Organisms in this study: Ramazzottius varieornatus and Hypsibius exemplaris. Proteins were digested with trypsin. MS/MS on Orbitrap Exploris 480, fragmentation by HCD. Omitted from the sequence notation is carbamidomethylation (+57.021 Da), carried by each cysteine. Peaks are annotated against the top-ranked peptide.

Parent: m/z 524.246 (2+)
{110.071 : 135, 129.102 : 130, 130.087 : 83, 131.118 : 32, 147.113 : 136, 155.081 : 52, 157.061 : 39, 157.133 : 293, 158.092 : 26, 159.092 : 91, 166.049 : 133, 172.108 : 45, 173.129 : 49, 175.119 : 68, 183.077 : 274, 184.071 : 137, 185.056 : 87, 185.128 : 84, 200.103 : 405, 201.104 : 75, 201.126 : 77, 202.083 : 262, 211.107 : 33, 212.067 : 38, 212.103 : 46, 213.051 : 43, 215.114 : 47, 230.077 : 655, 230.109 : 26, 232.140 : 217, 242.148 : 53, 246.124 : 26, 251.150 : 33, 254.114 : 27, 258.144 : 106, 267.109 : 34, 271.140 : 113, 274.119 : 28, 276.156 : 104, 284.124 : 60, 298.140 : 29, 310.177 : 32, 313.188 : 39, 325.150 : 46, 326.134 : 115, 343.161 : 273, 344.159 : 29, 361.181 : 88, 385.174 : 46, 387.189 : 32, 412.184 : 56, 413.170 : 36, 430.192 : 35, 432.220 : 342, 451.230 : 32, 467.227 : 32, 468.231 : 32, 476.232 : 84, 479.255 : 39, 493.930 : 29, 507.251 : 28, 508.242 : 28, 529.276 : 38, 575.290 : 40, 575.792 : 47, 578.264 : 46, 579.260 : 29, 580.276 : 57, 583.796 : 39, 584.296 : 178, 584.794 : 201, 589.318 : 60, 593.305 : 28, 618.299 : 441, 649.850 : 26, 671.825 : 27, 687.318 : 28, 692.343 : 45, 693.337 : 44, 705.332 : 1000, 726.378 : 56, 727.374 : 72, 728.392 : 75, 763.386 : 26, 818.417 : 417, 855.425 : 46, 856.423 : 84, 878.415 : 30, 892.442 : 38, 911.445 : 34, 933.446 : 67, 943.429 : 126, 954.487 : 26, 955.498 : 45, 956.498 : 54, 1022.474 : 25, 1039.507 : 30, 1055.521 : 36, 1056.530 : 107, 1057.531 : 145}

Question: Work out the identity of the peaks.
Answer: 175.119 = y_1 +R; 232.140 = y_2 +G; 361.181 = y_3 +E; 432.220 = y_4 +A; 618.299 = y_5 +W; 705.332 = y_6 +S; 818.417 = y_7 +L; 933.446 = y_8 +D; 467.227 = y_8++; 230.077 = b_2 +ND; 343.161 = b_3 +L; 430.192 = b_4 +S; 158.092 = y_1-NH3; 215.114 = y_2-NH3; 344.159 = y_3-NH3; 212.067 = b_2-H2O; 213.051 = b_2-NH3; 325.150 = b_3-H2O; 326.134 = b_3-NH3; 412.184 = b_4-H2O; 413.170 = b_4-NH3; 202.083 = a_2; 246.124 = internal-SW-CO; 274.119 = internal-SW; 159.092 = Imm-W

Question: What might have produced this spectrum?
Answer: NDLSWAEGR
How sure: high
Likely interfering peptide: AQAIQTVEHIAEEK, 3+, precursor 522.94. Ions: 147.113 = y_1; 200.103 = b_2; 271.140 = b_3; 276.156 = y_2; 476.232 = y_4; 589.318 = y_5; 726.378 = y_6; 855.425 = y_7; 954.487 = y_8